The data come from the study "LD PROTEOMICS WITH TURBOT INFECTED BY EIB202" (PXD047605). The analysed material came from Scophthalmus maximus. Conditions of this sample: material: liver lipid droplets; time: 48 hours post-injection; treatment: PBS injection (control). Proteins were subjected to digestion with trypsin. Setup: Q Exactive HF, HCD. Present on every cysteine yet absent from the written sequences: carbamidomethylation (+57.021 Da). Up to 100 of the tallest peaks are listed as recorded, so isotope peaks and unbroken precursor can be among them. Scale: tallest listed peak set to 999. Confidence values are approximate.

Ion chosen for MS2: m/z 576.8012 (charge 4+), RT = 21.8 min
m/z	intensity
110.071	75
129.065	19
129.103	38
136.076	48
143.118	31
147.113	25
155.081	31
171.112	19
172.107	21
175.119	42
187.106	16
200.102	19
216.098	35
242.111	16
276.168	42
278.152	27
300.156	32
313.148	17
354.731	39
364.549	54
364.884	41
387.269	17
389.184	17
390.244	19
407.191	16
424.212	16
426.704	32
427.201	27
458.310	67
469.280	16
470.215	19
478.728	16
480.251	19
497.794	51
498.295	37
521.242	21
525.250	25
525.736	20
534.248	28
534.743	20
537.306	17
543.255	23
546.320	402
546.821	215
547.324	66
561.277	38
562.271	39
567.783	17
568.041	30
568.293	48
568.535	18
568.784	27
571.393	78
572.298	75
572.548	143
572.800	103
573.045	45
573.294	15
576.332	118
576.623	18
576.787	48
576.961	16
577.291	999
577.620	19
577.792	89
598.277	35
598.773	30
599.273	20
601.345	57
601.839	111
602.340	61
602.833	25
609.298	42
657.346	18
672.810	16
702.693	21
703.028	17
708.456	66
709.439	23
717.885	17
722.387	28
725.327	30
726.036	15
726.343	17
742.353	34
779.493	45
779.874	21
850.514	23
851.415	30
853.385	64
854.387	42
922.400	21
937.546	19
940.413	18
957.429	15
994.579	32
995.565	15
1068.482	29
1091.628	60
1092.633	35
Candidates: {"QAIEHYQSQQPGSAAHLALVR": "99%"}
Calculated mass: 2303.1771 Da | Mass error: -0.6 ppm | Observed mass: 2303.176 Da | Residues whose order the peaks leave open: I3-Y6, L19-V20
Annotation: 175.12 [y1]; 387.27 [y3]; 458.31 [y4]; 571.39 [y5]; 708.46 [y6]; 354.73 [y6^2]; 779.49 [y7]; 390.24 [y7^2]; 850.51 [y8]; 937.55 [y9]; 469.28 [y9^2]; 994.58 [y10]; 497.79 [y10^2]; 1091.63 [y11]; 546.32 [y11^2]; 364.55 [y11^3]; 717.89 [y14^2]; 726.04 [y20^3]; 200.10 [b2]; 742.35 [b6]; 957.43 [b8]; 543.26 [b9^2]; 537.31 [y11-18^2]; 601.35 [y12-18^2]; 601.84 [y12-17^2]; 424.21 [b4-18]; 561.28 [b5-18]; 562.27 [b5-17]; 725.33 [b6-17]; 853.39 [b7-17]; 426.70 [b7-18^2]; 940.41 [b8-17]; 470.22 [b8-18^2]; 1068.48 [b9-17]; 534.25 [b9-18^2]; 598.28 [b10-18^2]; 172.11 [a2]; 572.30 [p-18^4]; 572.55 [p-17^4]; 155.08 [int PG]; 216.10 [int QS]; 242.11 [int PGS]; 313.15 [int PGSA]; 110.07 [imm(H)]; 136.08 [imm(Y)]; 364.88 [y11^3+i]; 498.30 [y10^2+i]; 546.82 [y11^2+i]; 547.32 [y11^2+2i]; 572.80 [p-17^4+i]; 602.34 [y12-17^2+i]; 854.39 [b7-17+i]; 1092.63 [y11+i]